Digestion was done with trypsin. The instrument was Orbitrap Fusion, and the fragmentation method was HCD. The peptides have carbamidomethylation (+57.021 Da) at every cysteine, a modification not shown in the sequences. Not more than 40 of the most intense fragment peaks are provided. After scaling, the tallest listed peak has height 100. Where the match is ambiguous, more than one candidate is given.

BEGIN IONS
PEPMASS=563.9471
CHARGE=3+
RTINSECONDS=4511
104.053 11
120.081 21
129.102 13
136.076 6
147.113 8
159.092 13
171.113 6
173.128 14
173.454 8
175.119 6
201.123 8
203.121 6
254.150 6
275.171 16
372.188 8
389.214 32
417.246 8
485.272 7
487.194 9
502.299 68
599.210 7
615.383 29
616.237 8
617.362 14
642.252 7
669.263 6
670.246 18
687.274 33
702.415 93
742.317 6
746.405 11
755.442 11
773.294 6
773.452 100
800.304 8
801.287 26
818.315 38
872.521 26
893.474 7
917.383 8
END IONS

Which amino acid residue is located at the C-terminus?
Lysine (K).

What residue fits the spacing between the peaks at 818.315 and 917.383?
Observed difference: 99.068. Matching residue: valine (V). Residue mass: 99.068.

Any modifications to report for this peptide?
Negative.

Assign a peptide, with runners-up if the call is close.
WGNEEAMVASILNGAK
Conf.: confident, 99%
Could also be: n/a

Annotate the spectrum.
  147.113 y1
  275.171 y3
  389.214 y4
  502.299 y5
  615.383 y6
  702.415 y7
  773.452 y8
  872.521 y9
  487.194 b4
  616.237 b5
  687.274 b6
  818.315 b7
  917.383 b8
  129.102 y1-H2O
  201.123 y2-NH3
  372.188 y4-NH3
  485.272 y5-NH3
  755.442 y8-H2O
  599.210 b5-NH3
  669.263 b6-H2O
  670.246 b6-NH3
  800.304 b7-H2O
  801.287 b7-NH3
  171.113 internal VA
  104.053 immonium M
  159.092 immonium W

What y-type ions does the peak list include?
y1, y3, y4, y5, y6, y7, y8 and y9.

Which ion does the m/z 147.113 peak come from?
The signal at m/z 147.113 is annotated y1: the last residue (K), charge 1+.

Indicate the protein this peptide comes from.
Cytochrome c oxidase subunit III (ccoP, A0AA86DZ22, Sulfurospirillum multivorans), residues 148 to 163.